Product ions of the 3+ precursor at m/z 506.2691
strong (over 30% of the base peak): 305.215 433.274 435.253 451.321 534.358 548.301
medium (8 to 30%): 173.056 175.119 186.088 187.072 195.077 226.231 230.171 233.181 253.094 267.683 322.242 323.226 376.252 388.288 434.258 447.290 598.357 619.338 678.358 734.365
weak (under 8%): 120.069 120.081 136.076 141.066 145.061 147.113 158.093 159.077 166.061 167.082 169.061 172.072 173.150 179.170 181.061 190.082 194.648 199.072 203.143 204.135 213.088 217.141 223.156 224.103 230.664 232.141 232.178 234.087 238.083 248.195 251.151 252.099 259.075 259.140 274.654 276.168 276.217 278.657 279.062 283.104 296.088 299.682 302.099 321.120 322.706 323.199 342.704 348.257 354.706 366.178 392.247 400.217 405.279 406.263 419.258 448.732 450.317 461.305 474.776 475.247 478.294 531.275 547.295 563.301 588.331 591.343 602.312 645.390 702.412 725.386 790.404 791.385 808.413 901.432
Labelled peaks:
* 451.321 = y1+ +K[+304.2071]
* 598.357 = y2+ +M[+15.9949]
* 299.682 = y2++
* 433.274 = b1+ +[+304.2071]-Q
* 548.301 = b2+ +D
* 619.338 = b3+ +A
* 734.365 = b4+ +D
* 791.385 = b5+ +G
* 534.358 = y2-CH4SO+
* 267.683 = y2-CH4SO++
* 531.275 = b2-NH3+
* 602.312 = b3-NH3+
* 901.432 = b6-H2O+
* 405.279 = a1+
* 591.343 = a3+
* 302.099 = int(DAD)
* 305.215 = tag ion
Leading candidate: [+304.2071]-QDADGQM[+15.9949]K[+304.2071] (almost certain)
PTMs: a TMTpro tag on the N-terminus, oxidation on M7 and a TMTpro tag on K8; Formula: C50[13C]14H107N13[15N]4O22S; Calculated mass: 1515.7848 Da; Mass error: +0.4 ppm; Intensity explained: 45%; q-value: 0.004; Organism: Rattus norvegicus

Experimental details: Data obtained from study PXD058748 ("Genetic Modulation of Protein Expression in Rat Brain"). Organism: Rattus norvegicus. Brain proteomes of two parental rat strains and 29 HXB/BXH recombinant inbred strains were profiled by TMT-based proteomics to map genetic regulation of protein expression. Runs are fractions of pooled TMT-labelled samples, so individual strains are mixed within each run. Sample details: material: whole brain. Protease for the digest: trypsin. Spectra from Orbitrap Fusion, fragmentation method HCD.